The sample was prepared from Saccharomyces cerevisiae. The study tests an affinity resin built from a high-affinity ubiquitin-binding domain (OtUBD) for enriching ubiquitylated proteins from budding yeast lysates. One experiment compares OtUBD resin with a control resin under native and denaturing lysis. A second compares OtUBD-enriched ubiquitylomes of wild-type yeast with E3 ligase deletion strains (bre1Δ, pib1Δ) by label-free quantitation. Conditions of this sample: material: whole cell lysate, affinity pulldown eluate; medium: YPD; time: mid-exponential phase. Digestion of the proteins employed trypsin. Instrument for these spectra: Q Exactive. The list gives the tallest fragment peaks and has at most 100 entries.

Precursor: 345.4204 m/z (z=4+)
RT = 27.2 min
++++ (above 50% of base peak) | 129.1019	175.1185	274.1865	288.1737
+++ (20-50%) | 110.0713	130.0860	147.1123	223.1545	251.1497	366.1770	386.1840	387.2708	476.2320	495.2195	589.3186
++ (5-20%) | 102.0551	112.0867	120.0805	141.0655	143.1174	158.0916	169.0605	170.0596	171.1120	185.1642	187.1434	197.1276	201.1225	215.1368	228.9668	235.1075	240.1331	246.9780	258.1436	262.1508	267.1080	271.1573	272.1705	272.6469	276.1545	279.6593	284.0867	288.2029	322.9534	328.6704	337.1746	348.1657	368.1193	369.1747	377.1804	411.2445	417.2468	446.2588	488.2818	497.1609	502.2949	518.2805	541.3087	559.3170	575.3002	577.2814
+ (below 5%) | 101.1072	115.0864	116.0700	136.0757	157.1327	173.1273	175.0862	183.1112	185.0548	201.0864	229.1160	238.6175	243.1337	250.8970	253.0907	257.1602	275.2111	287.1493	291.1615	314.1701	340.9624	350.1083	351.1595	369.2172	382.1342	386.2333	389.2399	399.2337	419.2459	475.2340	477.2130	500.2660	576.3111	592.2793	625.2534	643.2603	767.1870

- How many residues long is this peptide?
  Peptide length = 11 residues.

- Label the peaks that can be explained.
    129.1019 y1-H2O
  110.0713 Imm-H
  147.1123 y1
  130.0860 y1-NH3
  366.1770 b3
  495.2195 b4
  223.1545 a2
  251.1497 b2
  386.1840 y6++
  102.0551 Imm-E
  348.1657 b3-H2O
  377.1804 y6-H2O++
  328.6704 y5++
  368.1193 DDH internal
  262.1508 y4-H2O++
  271.1573 y4++
  497.1609 DDHE internal
  541.3087 y4
  477.2130 b4-H2O
  382.1342 DHE internal
  101.1072 Imm-K

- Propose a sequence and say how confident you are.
  HIDELDDHEKK
Assignment confidence: 98%